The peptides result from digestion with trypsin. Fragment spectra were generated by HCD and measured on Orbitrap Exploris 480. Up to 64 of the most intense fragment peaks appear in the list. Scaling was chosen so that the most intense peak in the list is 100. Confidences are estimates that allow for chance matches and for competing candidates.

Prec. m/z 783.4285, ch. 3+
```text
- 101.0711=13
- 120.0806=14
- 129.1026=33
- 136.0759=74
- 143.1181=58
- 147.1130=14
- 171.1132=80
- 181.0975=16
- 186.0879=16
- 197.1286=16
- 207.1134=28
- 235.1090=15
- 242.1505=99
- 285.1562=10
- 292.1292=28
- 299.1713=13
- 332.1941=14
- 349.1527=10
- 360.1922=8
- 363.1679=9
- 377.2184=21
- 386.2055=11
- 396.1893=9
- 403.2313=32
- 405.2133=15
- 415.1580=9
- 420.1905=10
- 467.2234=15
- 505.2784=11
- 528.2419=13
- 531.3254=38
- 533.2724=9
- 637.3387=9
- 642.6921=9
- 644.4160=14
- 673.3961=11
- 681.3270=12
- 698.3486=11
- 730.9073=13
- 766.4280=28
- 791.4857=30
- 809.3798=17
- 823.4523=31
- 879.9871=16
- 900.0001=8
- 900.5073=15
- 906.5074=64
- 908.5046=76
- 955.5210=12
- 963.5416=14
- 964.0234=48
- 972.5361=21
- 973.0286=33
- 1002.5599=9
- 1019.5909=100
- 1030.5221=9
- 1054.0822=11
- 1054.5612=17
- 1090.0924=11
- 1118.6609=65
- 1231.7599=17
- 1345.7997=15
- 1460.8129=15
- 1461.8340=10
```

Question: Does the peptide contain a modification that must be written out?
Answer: No.

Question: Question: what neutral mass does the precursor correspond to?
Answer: 2347.264 Da = 3 × (m/z − 1.00728).

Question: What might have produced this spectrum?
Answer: GLAYQGLNADNLVIDFIKANAK (confidence 0.99)

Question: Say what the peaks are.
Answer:
y(9)	1019.5909
b(3)	242.1505
b(2)	171.1132
y(17)++	908.5046
immonium Y	136.0759
y(10)	1118.6609
y(8)	906.5074
a(2)	143.1181
y(18)-NH3++	964.0234
y(5)	531.3254
y(1)-H2O	129.1026
y(4)	403.2313
y(15)++	823.4523
y(7)	791.4857
y(14)++	766.4280
internal YQ	292.1292
internal AY-CO	207.1134
a(4)	377.2184
y(18)++	972.5361
internal QG	186.0879
y(16)++	879.9871
y(13)	1460.8129
y(12)	1345.7997
y(17)-NH3++ isotope	900.5073
b(4)	405.2133
internal AY	235.1090
y(6)	644.4160
y(3)	332.1941
y(1)	147.1130
immonium F	120.0806
immonium Q	101.0711
y(13)++	730.9073
internal QGL	299.1713
y(4)-NH3	386.2055
a(5)	505.2784
y(12)++	673.3961
internal AYQG	420.1905
internal YQG	349.1527
internal GLN	285.1562
b(5)	533.2724
internal NADN	415.1580
y(9)-NH3	1002.5599
internal AYQ	363.1679
y(17)-NH3++	900.0001

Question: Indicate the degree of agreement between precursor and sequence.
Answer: The computed m/z is 783.4251; the error is therefore +4.3 ppm.

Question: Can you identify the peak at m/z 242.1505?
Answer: The peak at m/z 242.1505 comes from b(3), that is, the first 3 residues (GLA), charge 1+.

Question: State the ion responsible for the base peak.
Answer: At m/z 1019.5909 the ion is y(9), which denotes the last 9 residues (IDFIKANAK), charge 1+.